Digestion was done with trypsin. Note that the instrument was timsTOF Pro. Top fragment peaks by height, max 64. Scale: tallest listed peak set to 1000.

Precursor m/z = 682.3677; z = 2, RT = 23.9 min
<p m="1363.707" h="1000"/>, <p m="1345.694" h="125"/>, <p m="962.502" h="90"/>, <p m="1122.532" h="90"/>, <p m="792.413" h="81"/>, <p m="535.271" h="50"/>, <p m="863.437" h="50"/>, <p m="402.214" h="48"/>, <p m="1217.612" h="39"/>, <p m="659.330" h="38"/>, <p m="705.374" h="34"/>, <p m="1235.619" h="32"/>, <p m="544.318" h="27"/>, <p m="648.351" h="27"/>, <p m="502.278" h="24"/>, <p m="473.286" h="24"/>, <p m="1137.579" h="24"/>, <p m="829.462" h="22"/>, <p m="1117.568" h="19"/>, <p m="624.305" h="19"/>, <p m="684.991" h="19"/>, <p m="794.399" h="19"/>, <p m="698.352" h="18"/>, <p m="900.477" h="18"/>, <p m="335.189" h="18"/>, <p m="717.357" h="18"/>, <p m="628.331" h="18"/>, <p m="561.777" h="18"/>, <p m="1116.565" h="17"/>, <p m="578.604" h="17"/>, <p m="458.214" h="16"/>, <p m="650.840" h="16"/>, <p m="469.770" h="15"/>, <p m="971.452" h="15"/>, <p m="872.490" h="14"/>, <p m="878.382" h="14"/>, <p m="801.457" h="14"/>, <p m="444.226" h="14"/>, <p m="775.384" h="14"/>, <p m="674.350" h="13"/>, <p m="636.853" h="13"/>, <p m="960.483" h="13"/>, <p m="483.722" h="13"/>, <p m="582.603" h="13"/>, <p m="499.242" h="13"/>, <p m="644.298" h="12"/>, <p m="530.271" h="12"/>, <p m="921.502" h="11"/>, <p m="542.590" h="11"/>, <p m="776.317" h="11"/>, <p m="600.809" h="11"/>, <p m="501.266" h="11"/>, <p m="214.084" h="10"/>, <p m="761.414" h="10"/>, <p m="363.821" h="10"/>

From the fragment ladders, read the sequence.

The precursor at m/z 682.3677 with charge 2+ has a neutral mass of 1362.721 Da.

We read the y series from the C-terminus, starting from water plus a proton (19.018):
y? 335.189: +316.171 = a stretch of undetermined residues
y? 535.271: +200.082 = possibly A + E
y? 648.351: +113.080 = L/I
y? 705.374: +57.023 = G
y? 792.413: +87.039 = S
y? 863.437: +71.024 = A
y? 962.502: +99.065 = V
y? 1122.532: +160.030 = C(+57.02)
y? 1235.619: +113.087 = L/I
Intact peptide (MH+) less the final y ion: 128.11 = K

The b-ion series, read from the N-terminus, with a start of 1.007 (one proton):
b? 402.214: +401.207 = a stretch of undetermined residues
b? 829.462: +427.248 = a stretch of undetermined residues
b? 1116.565: +287.103 = a stretch of undetermined residues
b? 1217.612: +101.047 = T
What is left from the last b ion to MH+ less water: 128.11 = K

Between the cleavages of b 1116.565 and y 335.189, by the precursor mass: 87.02 = S

The steps fix KLC(+57.02)VASGL<gap 200.082>STK, where a mass stands for residues that they leave open. L is written for L/I.

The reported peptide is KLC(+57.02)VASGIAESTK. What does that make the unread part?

Gap 200.082 -> AE (200.080)
Peptide mass: 1362.718 Da (calculated).

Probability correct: 99%
Explained peaks:
335.189,y3
535.271,y5
648.351,y6
705.374,y7
792.413,y8
863.437,y9
962.502,y10
1122.532,y11
561.777,y11(2+)
1235.619,y12
402.214,b3
829.462,b8
900.477,b9
1116.565,b11
1217.612,b12
775.384,y8-NH3
698.352,b7-H2O
600.809,b12-NH3(2+)
801.457,a8
1363.707,p
444.226,int. LC(+57.02)VA
1117.568,b11 isotope